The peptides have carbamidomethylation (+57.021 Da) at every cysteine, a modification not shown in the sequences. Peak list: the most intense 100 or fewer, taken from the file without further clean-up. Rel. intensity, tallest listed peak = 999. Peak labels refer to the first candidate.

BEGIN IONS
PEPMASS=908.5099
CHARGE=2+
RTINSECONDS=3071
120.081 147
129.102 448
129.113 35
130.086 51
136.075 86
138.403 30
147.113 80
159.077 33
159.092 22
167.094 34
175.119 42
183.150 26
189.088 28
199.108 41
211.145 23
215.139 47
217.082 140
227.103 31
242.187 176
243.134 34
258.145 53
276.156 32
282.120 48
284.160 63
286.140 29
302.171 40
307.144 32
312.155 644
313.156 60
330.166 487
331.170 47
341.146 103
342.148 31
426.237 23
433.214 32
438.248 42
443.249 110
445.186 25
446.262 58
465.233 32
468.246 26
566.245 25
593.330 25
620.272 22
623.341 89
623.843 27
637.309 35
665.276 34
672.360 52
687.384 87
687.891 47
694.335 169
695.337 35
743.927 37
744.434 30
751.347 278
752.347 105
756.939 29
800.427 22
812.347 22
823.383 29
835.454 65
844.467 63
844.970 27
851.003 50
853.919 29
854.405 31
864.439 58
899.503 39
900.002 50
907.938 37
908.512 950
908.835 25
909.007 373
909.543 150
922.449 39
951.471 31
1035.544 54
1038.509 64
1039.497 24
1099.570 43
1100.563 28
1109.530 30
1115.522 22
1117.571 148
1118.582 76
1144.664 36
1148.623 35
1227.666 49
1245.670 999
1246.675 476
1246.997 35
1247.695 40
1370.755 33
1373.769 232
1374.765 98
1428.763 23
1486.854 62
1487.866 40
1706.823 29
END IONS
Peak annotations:
y1	147.113
y2	276.156
y4	446.262
y6	672.360
y7	823.383
y8	922.449
y9	1035.544
y10	1148.623
y11	1245.670
y11^2+	623.341
y12	1373.769
y12^2+	687.384
y13	1486.854
y13^2+	743.927
y15^2+	851.003
b2	217.082
b3	330.166
b4	443.249
b10	1144.664
b12	1370.755
b15^2+	835.454
y1-H2O	129.102
y1-NH3	130.086
y2-H2O	258.145
y11-H2O	1227.666
b3-H2O	312.155
a2	189.088
a3	302.171
precursor-H2O^2+	899.503
precursor-NH3^2+	900.002
precursor^2+	908.512
PL-CO internal	183.150
PE-CO internal	199.108
PL internal	211.145
TI internal	215.139
PE internal	227.103
IK internal	242.187
LE internal	243.134
b3-H2O isotope	313.156
b3 isotope	331.170
y11^2+ isotope	623.843
y12^2+ isotope	687.891
y13^2+ isotope	744.434
precursor^2+ isotope	909.007
y11 isotope	1246.675
y12 isotope	1374.765
y13 isotope	1487.866
Peptide matches:
  DTIIKPLLVEPEGLEK with a sodium ion in place of a proton (+21.982 Da); the site is not settled 90%
From protein: Alpha-2-macroglobulin (A2M, Q7SIH1)
Position in protein: 898-913
Taxon: Bos taurus

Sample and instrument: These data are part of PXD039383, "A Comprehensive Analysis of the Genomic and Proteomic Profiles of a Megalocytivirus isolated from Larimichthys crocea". Material from Megalocytivirus sp. was analysed. The sample: strain: FD201807; material: supernatant of virus-infected cells; genome: OQ475017. Protease for the digest: trypsin. Instrument: Q Exactive HF (fragmentation by HCD).